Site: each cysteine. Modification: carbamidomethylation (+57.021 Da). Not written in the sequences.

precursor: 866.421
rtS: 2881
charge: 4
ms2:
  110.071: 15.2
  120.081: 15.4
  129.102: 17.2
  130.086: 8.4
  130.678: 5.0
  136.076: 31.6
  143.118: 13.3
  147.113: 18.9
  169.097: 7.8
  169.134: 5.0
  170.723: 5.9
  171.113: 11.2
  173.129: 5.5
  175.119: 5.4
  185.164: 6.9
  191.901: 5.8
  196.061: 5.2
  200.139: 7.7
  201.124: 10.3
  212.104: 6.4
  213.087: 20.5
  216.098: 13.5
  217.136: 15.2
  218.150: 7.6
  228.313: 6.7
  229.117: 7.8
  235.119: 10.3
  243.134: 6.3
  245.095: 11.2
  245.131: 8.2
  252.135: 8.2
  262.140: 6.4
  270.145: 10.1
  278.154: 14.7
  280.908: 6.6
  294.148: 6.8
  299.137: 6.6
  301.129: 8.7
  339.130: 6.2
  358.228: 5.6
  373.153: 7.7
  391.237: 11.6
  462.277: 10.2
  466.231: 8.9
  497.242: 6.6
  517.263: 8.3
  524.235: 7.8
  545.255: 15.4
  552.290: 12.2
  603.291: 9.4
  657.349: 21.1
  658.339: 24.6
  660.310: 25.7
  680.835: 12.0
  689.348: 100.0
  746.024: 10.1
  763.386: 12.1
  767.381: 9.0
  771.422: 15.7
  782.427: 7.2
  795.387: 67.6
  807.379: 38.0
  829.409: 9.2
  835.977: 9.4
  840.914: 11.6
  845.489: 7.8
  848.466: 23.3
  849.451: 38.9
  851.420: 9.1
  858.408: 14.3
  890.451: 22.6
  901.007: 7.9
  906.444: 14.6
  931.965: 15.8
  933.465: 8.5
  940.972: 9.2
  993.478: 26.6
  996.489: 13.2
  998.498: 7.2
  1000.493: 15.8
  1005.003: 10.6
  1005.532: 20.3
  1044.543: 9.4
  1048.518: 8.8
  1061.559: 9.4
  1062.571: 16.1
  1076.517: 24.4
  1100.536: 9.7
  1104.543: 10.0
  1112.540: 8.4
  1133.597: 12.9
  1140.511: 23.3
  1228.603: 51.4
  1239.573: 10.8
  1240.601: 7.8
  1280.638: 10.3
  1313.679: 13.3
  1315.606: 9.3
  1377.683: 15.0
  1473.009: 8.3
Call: MLYHLINDIDPHAFVTQSQVM(ox)SVFGHGFDK - 99%
Chemical formula: C157H232N40O45S2
Calculated mass: 3461.6537 Da
Bonds covered: 22 of 29
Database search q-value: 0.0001
Stretches of unproven order: M1-L2, Y3-H4, N7-D8, I9-D10, P11-A13, G27-F28
Annotated peaks:
| m/z | ion |
|---|---|
| 1228.60 | b10 |
| 807.38 | y7 |
| 136.08 | Imm-Y |
| 993.48 | y9 |
| 660.31 | y6 |
| 658.34 | b5 |
| 1076.52 | y10-CH4SO |
| 1140.51 | y10 |
| 890.45 | b15++ |
| 147.11 | y1 |
| 129.10 | y1-H2O |
| 931.97 | b16-H2O++ |
| 1000.49 | b8 |
| 771.42 | b6 |
| 120.08 | Imm-F |
| 545.26 | b4 |
| 110.07 | Imm-H |
| 217.14 | a2 |
| 906.44 | y8 |
| 996.49 | b17-NH3++ |
| 552.29 | int(PHAFV) |
| 840.91 | b14++ |
| 1239.57 | y11 |
| 1005.00 | b17++ |
| 603.29 | y5 |
| 940.97 | b16++ |
| 767.38 | b13++ |
| 466.23 | y4 |
| 1048.52 | b18++ |
| 130.09 | y1-NH3 |
| 1112.54 | b19++ |
| 517.26 | a4 |
| 245.13 | b2 |
| 497.24 | y9++ |
| 262.14 | y2 |

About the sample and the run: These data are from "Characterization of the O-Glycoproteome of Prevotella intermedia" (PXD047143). Organism: Prevotella intermedia ATCC 25611 = DSM 20706. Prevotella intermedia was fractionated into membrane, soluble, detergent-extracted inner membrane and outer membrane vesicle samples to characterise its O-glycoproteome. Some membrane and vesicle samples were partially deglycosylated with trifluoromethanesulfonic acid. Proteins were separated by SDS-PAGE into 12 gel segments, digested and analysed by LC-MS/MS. For digestion, trypsin was used. The experiment used Orbitrap Fusion Lumos as its mass spectrometer.